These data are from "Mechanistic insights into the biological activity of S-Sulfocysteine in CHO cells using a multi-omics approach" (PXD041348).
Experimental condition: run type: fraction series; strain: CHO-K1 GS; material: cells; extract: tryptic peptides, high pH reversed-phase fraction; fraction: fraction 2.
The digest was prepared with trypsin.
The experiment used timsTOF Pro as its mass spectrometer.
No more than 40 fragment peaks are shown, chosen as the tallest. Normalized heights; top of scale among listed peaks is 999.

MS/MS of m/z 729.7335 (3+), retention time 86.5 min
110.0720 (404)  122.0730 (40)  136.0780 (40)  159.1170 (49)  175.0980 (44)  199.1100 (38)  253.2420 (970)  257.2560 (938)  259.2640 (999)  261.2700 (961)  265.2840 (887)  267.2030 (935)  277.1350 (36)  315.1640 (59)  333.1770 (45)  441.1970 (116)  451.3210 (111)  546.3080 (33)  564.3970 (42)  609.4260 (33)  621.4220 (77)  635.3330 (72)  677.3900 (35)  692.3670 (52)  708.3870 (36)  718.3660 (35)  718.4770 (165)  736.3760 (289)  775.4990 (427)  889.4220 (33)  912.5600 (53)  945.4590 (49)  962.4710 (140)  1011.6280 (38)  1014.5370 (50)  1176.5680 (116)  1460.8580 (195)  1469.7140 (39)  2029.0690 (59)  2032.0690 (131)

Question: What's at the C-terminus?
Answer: Lysine (K)

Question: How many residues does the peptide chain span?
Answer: 15 amino acid residues.

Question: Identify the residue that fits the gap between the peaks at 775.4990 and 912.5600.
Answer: Spacing 137.0610 -> histidine (H), residue mass 137.0589.

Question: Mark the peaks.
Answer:
451.3210 y1
564.3970 y2
621.4220 y3
718.4770 y4
775.4990 y5
912.5600 y6
1011.6280 y7
635.3330 b3
736.3760 b4
962.4710 b6
1176.5680 b8
1469.7140 b11
718.3660 b4-18
945.4590 b6-17
708.3870 a4
441.1970 int. PEVD
110.0720 imm. H

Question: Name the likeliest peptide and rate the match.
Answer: (tmtpro)-DTNTPEVDVHGPGLK(tmtpro)
Confidence in the match: very high

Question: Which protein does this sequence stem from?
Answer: Neuroblast differentiation-associated protein AHNAK isoform X20 (Ahnak, A0A9J7GVT0), residues 734 to 748; it is shared, with other genes numbering 1.

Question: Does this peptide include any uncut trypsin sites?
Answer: There are none.

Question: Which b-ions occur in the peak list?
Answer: b3, b4, b6, b8 and b11.